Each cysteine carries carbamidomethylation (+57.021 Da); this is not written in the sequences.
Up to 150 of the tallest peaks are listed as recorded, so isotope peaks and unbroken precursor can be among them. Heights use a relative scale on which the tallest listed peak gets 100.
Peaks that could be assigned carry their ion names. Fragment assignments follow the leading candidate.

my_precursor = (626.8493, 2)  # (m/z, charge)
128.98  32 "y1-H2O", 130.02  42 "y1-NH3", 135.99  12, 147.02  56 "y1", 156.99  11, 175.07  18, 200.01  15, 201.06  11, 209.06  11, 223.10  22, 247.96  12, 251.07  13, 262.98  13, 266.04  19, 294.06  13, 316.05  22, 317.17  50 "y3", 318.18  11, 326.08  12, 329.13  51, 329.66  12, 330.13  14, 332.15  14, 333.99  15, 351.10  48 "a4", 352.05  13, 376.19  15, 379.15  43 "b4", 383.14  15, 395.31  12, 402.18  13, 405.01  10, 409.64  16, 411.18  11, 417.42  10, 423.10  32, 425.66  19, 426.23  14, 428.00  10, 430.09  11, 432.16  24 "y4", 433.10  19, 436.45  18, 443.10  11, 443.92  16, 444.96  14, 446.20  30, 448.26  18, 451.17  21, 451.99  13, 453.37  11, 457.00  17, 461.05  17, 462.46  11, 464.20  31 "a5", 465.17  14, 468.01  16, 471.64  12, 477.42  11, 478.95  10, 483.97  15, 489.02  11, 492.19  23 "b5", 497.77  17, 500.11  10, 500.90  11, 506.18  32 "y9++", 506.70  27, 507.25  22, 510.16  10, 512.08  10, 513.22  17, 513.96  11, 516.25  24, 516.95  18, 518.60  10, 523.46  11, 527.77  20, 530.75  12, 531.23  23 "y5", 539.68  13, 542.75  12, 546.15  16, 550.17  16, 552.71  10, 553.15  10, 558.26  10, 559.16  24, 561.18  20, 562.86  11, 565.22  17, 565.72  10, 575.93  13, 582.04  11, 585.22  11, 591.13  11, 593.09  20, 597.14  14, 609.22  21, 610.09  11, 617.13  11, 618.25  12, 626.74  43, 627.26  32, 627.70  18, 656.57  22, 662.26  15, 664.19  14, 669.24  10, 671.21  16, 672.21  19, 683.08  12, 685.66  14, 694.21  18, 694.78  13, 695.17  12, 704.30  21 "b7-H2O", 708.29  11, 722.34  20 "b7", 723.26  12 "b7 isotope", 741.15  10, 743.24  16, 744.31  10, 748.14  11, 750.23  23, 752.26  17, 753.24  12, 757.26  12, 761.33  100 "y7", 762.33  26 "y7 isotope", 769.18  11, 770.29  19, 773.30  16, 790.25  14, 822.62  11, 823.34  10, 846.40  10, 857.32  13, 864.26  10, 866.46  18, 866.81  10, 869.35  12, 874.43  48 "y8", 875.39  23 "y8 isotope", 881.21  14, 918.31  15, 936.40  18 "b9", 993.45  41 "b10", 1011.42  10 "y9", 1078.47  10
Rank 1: LGAHITEVDGIK (confident)
Modifications: none
Elemental formula: C55H93N15O18
Monoisotopic mass: 1251.6823 Da
Precursor error: +1.4 ppm
Share of listed intensity explained: 27%
Cleavages seen: 8 of 11
From protein: 1,4-alpha-glucan branching enzyme GlgB (glgB, Q114I1)
Observed mass: 1251.684 Da
Residues the ladder does not order: L1-A3, T6-E7

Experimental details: Taxonomy: Trichodesmium erythraeum IMS101. Conditions of this sample: strain: IMS101. Digestion enzyme: trypsin. Acquired on Orbitrap Fusion. Fragments were measured at unit resolution, so match them within 0.5 m/z.